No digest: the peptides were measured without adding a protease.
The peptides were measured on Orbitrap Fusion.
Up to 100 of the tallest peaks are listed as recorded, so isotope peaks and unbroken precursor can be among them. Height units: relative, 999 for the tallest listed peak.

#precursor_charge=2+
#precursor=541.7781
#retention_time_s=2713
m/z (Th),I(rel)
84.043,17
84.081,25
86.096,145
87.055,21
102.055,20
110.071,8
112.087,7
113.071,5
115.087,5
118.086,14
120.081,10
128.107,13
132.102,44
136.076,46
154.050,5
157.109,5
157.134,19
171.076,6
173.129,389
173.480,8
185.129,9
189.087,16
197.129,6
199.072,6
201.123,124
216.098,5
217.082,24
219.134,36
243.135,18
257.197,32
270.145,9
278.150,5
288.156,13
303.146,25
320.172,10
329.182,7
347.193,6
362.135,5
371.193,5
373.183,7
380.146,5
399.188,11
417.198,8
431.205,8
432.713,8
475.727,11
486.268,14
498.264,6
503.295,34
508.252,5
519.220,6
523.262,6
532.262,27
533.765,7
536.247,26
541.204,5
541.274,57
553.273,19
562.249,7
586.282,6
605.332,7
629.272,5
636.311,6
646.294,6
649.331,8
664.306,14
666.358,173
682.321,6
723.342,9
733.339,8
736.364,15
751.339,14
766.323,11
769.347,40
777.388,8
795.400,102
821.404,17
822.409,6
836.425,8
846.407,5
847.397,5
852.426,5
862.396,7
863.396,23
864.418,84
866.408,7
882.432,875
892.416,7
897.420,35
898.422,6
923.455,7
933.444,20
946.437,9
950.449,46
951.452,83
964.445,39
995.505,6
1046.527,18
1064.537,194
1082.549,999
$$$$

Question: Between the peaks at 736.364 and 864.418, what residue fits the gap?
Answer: They sit 128.054 apart, and that matches glutamine (Q) (residue mass 128.059).

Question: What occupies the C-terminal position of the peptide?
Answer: Leucine or isoleucine, written L/I.

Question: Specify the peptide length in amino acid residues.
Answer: It has 9 residues.

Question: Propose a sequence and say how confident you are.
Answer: SLSEYRQSL - very high

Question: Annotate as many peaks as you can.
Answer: parent+ (1082.549), y7+ (882.432), a2+ (173.129), y5+ (666.358), imm(L/I) (86.096), b2+ (201.123), y6+ (795.400), b7+ (864.418), b8+ (951.452), imm(Y) (136.076), y1+ (132.102), y2+ (219.134), y4+ (503.295), int. SEYR (536.247), int. SE (217.082), imm(E) (102.055), b8-H2O+ (933.444), imm(E-H2O) (84.043), int. SE-CO (189.087), b6+ (736.364), y4-NH3+ (486.268), b3+ (288.156), b4-H2O+ (399.188), int. YR (320.172), b3-H2O+ (270.145), y6-H2O+ (777.388), b4+ (417.198), y5-NH3+ (649.331), a7+ (836.425), b7++ (432.713), y3-H2O+ (329.182), b5-H2O+ (562.249), imm(R-NH3) (112.087), a8+ (923.455), y8++ (498.264), y3+ (347.193), int. SE-H2O (199.072), b7-NH3+ (847.397), b7-H2O+ (846.407), int. QS (216.098), int. SEY-H2O (362.135), int. SEY (380.146)

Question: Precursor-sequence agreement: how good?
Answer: m/z (calc) = 541.7775; error = +1.2 ppm.